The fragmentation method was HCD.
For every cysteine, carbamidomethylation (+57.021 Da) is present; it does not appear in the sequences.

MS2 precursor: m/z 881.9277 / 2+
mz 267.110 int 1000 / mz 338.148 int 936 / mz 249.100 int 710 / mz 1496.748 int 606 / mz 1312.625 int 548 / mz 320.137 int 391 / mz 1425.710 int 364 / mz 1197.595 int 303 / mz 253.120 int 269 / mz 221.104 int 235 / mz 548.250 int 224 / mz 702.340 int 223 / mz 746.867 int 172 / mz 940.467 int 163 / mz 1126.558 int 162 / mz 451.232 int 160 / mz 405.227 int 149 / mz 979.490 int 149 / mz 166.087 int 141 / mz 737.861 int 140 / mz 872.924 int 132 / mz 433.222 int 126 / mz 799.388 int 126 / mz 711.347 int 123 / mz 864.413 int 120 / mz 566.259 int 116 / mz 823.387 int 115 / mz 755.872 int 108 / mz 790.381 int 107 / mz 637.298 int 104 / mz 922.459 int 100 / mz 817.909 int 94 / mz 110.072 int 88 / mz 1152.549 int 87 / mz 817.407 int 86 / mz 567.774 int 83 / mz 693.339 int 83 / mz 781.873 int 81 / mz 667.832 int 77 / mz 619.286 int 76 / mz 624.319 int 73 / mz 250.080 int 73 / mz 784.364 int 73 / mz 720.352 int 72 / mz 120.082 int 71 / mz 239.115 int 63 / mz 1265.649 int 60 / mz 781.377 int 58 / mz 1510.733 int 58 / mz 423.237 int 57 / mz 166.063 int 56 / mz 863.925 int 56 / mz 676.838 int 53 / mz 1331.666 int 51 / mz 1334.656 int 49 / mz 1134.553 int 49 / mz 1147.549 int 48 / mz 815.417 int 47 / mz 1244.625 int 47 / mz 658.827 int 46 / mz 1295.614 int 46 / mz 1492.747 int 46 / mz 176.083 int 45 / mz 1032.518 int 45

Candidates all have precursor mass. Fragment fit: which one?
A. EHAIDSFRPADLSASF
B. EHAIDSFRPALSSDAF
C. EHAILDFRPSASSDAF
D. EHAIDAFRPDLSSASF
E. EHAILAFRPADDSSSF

Candidate D, EHAIDAFRPDLSSASF. b and y ions matched: 16 for A, 11 for B, 9 for C, 23 for D and 12 for E.

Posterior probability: 99%
Labelled peaks: 110.072: Imm-H | 120.082: Imm-F | 166.087: y1 | 239.115: a2 | 249.100: b2-H2O | 253.120: y2 | 267.110: b2 | 320.137: b3-H2O | 338.148: b3 | 423.237: a4 | 433.222: b4-H2O | 451.232: b4 | 548.250: b5-H2O | 566.259: b5 | 567.774: b10-H2O^2+ | 619.286: b6-H2O | 624.319: b11-H2O^2+ | 637.298: b6 | 667.832: b12-H2O^2+ | 676.838: b12^2+ | 711.347: b13-H2O^2+ | 720.352: b13^2+ | 746.867: b14-H2O^2+ | 755.872: b14^2+ | 784.364: b7 | 790.381: b15-H2O^2+ | 799.388: b15^2+ | 817.407: y15^2+ | 817.909: y15^2+ iso1 | 823.387: y8 | 872.924: p-H2O^2+ | 922.459: b8-H2O | 940.467: b8 | 979.490: y9 | 1126.558: y10 | 1152.549: b10 | 1197.595: y11 | 1312.625: y12 | 1334.656: b12-H2O | 1425.710: y13 | 1496.748: y14 | 1510.733: b14